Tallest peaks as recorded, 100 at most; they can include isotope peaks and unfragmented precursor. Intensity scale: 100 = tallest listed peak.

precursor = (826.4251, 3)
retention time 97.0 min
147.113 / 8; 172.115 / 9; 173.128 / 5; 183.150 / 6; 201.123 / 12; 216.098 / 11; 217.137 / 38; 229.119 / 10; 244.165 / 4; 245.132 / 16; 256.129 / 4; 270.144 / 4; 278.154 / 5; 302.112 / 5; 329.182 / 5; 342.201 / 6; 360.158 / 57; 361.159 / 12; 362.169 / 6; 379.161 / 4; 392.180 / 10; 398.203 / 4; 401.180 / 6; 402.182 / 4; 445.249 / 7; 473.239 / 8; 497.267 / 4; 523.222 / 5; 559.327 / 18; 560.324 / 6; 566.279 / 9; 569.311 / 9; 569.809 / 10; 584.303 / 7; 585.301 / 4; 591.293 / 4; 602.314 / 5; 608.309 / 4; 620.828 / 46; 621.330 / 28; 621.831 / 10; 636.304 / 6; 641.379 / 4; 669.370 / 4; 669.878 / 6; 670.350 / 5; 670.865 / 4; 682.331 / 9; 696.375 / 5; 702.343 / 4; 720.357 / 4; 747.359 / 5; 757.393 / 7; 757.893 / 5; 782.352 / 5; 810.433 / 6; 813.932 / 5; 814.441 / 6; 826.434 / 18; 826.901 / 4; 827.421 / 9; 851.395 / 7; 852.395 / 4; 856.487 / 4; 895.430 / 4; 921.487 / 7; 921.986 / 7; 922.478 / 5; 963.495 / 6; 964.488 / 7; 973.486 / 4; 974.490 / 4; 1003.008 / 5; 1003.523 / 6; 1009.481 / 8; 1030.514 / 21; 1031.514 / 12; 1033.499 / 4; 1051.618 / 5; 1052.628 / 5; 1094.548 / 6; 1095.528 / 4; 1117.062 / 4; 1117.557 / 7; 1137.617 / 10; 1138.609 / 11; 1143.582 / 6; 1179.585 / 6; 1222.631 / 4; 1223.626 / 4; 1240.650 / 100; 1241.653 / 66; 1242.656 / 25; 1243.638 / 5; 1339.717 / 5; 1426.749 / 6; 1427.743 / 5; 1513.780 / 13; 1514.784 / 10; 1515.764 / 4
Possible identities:
#1 MLDLYSQISSVPIGYNHPALMK - 99%
Molecular formula: C112H177N27O32S2
Calculated mass: 2476.2494 Da
Cleavages seen: 16 of 21
Protein's organism: Bos taurus
Neutral mass: 2476.253 Da
Fragment matches: [(147.113, "y1"), (173.128, "IS-28 internal"), (201.123, "IS internal"), (216.098, "SQ internal"), (217.137, "a2"), (229.119, "LD internal"), (245.132, "b2"), (278.154, "y2"), (329.182, "SQI internal"), (342.201, "LDL internal"), (360.158, "b3"), (361.159, "b3+i"), (379.161, "YSQ internal"), (392.180, "DLY internal"), (445.249, "y4-17"), (473.239, "b4"), (559.327, "y5"), (608.309, "a5"), (620.828, "y11(2+)"), (621.330, "y11(2+)+i"), (621.831, "y11(2+)+2i"), (636.304, "b5"), (682.331, "PIGYNH internal"), (757.393, "y14(2+)"), (757.893, "y14(2+)+i"), (810.433, "y7"), (813.932, "y15(2+)"), (851.395, "b7"), (852.395, "b7+i"), (921.487, "y17(2+)"), (921.986, "y17(2+)+i"), (964.488, "b8"), (973.486, "y8"), (974.490, "y8+i"), (1003.008, "y18(2+)"), (1030.514, "y9"), (1031.514, "y9+i"), (1033.499, "b9-18"), (1117.062, "y20(2+)"), (1117.557, "y20(2+)+i"), (1143.582, "y10"), (1240.650, "y11"), (1241.653, "y11+i"), (1242.656, "y11+2i"), (1339.717, "y12"), (1426.749, "y13"), (1427.743, "y13+i"), (1513.780, "y14"), (1514.784, "y14+i")]

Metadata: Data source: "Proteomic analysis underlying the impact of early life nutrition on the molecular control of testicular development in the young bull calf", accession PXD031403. Taxon: Bos taurus. Conditions of this sample: material: testes parenchyma. Protease: trypsin. Recorded with HCD fragmentation (instrument: Q Exactive).